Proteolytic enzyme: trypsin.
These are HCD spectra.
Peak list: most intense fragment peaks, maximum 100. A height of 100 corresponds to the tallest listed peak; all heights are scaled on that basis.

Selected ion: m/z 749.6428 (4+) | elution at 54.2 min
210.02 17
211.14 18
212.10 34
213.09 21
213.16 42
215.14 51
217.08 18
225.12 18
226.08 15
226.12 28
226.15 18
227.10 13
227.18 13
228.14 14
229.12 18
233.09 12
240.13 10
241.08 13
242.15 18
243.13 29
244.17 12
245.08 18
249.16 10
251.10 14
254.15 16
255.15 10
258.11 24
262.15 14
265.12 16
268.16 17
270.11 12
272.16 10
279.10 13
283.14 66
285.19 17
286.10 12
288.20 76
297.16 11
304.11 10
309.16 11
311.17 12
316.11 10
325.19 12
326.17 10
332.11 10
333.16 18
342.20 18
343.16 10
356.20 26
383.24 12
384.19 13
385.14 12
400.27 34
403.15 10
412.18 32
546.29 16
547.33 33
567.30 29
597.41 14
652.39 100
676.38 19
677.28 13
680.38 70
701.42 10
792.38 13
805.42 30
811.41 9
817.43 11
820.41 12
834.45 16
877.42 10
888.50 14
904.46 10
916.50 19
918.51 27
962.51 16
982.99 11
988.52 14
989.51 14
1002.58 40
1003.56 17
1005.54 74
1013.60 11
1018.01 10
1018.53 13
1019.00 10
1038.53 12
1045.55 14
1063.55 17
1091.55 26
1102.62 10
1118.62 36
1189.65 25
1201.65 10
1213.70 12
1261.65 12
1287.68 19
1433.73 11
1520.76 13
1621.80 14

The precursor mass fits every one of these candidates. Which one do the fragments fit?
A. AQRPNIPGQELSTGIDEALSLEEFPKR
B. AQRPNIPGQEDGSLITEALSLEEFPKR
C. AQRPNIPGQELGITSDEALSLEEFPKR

Select C (AQRPNIPGQELGITSDEALSLEEFPKR).

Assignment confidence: 0.99
Peak assignments:
254.15  GIT-H2O internal
268.16  IPG internal
272.16  GIT internal
283.14  PGQ internal
286.10  TSD-H2O internal
304.11  TSD internal
316.11  DEA internal
325.19  PNI internal
332.11  SDE internal
356.20  b3
383.24  y3-NH3
400.27  y3
403.15  SDEA internal
412.18  PGQE internal
546.29  b10(2+)
547.33  y4
567.30  b5
652.39  a6
676.38  y5
680.38  b6
805.42  y6
811.41  y14(2+)
817.43  b8-NH3
834.45  b8
918.51  y7
962.51  b9
988.52  y8-NH3
1005.54  y8
1091.55  b10
1118.62  y9
1189.65  y10
1261.65  b12
1433.73  y12
1520.76  y13
1621.80  y14
Apparently also in the isolation window: IVELESQLQEALK, charge 2, m/z 750.42; its peaks: b2 213.16, b3 342.20, y6 701.42, y8 916.50, y9 1045.55, y11 1287.68